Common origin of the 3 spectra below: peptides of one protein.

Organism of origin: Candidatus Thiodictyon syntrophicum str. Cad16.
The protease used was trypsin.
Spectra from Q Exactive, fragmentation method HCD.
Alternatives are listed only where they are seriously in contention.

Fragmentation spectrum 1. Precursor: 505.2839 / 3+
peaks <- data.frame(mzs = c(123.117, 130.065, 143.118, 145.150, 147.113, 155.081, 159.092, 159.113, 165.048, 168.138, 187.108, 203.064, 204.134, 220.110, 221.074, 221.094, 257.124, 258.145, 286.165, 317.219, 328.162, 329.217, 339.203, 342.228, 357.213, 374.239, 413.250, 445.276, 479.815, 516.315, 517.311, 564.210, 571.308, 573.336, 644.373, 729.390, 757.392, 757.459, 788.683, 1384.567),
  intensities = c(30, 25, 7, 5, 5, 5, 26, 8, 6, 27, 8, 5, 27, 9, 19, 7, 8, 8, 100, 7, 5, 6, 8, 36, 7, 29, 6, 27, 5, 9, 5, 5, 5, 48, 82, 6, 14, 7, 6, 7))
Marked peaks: 147.113: y1+; 204.134: y2+; 317.219: y3+; 159.113: y3++; 374.239: y4+; 445.276: y5+; 516.315: y6+; 573.336: y7+; 644.373: y8+; 757.459: y9+; 187.108: b2+; 357.213: b4+; 571.308: b6+; 757.392: b7+; 339.203: b4-H2O+; 329.217: a4+; 729.390: a7+; 257.124: internal-GAAG; 258.145: internal-SGL; 159.092: imm. W
Proposed sequence: VSGLVDWLAGAAGIGK (0.99)

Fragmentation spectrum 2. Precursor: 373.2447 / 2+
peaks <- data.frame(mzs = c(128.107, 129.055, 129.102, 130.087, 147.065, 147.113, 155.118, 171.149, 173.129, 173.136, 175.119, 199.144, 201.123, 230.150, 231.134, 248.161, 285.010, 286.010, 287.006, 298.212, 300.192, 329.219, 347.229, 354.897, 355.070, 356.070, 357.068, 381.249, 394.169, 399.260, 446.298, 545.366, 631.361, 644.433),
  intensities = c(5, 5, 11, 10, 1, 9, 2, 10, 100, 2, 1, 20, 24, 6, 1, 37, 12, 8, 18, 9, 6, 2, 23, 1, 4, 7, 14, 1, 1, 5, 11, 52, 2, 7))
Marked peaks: 147.113: y1+; 248.161: y2+; 347.229: y3+; 446.298: y4+; 545.366: y5+; 644.433: y6+; 201.123: b2+; 300.192: b3+; 399.260: b4+; 129.102: y1-H2O+; 130.087: y1-NH3+; 230.150: y2-H2O+; 231.134: y2-NH3+; 329.219: y3-H2O+; 381.249: b4-H2O+; 173.129: a2+; 171.149: internal-VV-CO; 199.144: internal-VV; 298.212: internal-VVV
Proposed sequence: TVVVVTK (0.99)

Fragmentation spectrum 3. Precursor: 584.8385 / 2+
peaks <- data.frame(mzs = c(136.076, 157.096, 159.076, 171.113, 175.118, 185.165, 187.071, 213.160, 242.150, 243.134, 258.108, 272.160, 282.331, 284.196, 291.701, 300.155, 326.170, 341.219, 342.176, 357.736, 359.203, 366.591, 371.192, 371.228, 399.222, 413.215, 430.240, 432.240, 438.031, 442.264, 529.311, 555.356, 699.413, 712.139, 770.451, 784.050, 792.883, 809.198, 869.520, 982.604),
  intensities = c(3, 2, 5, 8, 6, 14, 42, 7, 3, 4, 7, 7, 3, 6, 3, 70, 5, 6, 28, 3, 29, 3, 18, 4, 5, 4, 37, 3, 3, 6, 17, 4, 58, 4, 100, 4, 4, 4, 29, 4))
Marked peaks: 175.118: y1+; 359.203: y3+; 430.240: y4+; 529.311: y5+; 699.413: y7+; 770.451: y8+; 869.520: y9+; 982.604: y10+; 187.071: b2+; 300.155: b3+; 399.222: b4+; 342.176: y3-NH3+; 413.215: y4-NH3+; 159.076: a2+; 272.160: a3+; 371.228: a4+; 157.096: internal-GV; 171.113: internal-VA; 185.165: internal-LV-CO; 213.160: internal-LV; 242.150: internal-ALG; 243.134: internal-EL; 284.196: internal-LVA; 341.219: internal-VALG
Proposed sequence: GELVALGVAPSR (0.99)

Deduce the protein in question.
OmpA-like domain-containing protein (THSYN_06965, A0A2K8U588).

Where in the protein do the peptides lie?
VSGLVDWLAGAAGIGK (106-121), GELVALGVAPSR (427-438), TVVVVTK (465-471).

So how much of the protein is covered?
The covered part amounts to 35 of 472 residues (7%).